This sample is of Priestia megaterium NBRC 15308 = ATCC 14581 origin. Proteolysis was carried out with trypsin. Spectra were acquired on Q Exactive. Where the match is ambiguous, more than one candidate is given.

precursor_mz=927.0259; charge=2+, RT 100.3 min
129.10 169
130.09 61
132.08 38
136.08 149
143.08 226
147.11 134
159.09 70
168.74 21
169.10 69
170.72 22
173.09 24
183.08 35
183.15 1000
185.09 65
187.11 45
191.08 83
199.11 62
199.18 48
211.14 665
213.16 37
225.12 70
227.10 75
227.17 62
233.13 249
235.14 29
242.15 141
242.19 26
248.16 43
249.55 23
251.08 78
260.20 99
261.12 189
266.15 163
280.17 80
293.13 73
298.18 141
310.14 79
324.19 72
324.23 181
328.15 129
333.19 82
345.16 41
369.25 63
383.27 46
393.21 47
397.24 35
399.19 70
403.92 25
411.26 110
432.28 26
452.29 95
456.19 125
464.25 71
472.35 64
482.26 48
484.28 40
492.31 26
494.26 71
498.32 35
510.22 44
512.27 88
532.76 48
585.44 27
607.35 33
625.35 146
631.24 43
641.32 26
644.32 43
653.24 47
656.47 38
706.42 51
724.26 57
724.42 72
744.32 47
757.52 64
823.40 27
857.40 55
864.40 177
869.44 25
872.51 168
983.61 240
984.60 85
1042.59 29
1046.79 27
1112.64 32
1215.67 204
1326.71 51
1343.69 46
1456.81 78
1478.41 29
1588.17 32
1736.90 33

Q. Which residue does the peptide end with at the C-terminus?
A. Lysine [K].

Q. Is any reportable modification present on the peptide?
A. The answer is no.

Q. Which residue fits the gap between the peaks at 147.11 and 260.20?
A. The gap is 113.09, which matches leucine or isoleucine (L/I), residue mass 113.08.

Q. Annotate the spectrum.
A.
147.11: y_1
260.20: y_2
472.35: y_4
585.44: y_5
656.47: y_6
757.52: y_7
983.61: y_9
492.31: y_9++
1215.67: y_11
1456.81: y_13
187.11: b_2
397.24: b_4
129.10: y_1-H2O
130.09: y_1-NH3
242.19: y_2-H2O
1326.71: y_12-NH3
169.10: b_2-H2O
266.15: b_3-H2O
369.25: a_4

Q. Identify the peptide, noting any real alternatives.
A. VSPILQCEPETALLVLK (0.99)

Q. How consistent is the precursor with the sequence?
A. The computed m/z is 927.0263; the error is therefore -0.4 ppm.